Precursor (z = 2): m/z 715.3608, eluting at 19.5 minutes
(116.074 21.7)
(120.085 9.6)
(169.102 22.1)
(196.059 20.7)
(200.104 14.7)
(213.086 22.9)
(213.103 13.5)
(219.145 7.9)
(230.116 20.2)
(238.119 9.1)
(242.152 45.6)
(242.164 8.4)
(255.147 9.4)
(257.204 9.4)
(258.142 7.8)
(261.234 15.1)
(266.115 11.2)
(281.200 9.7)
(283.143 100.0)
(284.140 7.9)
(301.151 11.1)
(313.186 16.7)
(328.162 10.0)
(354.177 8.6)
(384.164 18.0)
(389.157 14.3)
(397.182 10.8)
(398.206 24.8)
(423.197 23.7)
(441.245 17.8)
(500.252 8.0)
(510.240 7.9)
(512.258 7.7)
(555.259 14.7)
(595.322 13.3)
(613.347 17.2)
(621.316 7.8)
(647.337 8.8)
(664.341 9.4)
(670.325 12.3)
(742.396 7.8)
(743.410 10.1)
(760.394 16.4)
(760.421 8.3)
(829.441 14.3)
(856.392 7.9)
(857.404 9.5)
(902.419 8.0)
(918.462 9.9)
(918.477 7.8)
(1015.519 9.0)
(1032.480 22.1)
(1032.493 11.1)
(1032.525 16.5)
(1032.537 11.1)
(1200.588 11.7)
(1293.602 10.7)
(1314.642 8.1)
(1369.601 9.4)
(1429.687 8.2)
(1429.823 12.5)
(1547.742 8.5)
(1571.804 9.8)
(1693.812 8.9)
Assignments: 116.074: y1, 230.116: y2, 301.151: y3, 398.206: y4, 512.258: y5, 670.325: y7, 242.152: b2, 313.186: b3, 441.245: b4, 613.347: b6, 760.394: b7, 918.462: b9, 1032.525: b10, 1200.588: b12, 1314.642: b13, 213.086: y2-NH3, 283.143: y3-H2O, 595.322: b6-H2O, 742.396: b7-H2O, 829.441: b8-H2O, 1015.519: b10-NH3, 328.162: internal QAQ, 354.177: internal ANPA, 397.182: internal NPAN
Candidates:
1. IQAQTAFSANPANP: 0.99
Modifications: none; Chemical formula: C62H96N18O21; Calculated mass: 1428.6997 Da; Precursor error: +5.1 ppm; Intensity explained: 50%; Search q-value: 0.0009; Protein match: Syntenin-1 (SDCBP, O00560); Residues: 16-29; Taxon: Homo sapiens; Precursor neutral mass: 1428.707 Da; Residues whose order the peaks leave open: I1-Q2, T5-A6, S8-A9

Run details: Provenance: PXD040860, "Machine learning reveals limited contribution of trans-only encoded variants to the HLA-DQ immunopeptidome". Source species: Homo sapiens. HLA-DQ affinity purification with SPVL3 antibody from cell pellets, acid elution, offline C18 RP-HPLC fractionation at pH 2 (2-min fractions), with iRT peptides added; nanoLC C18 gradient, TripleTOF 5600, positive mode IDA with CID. Recorded for this sample: run type: fraction series; strain: IHW09100; material: HLA-homozygous B lymphoblastoid cells; medium: RPMI with 15% fetal bovine serum and sodium pyruvate; extract: HLA-DQ-bound peptides (SPVL3 antibody affinity eluate); fraction: RP-HPLC fraction 19. Sample preparation did not include digestion with a protease. The peptides were measured on TripleTOF 5600.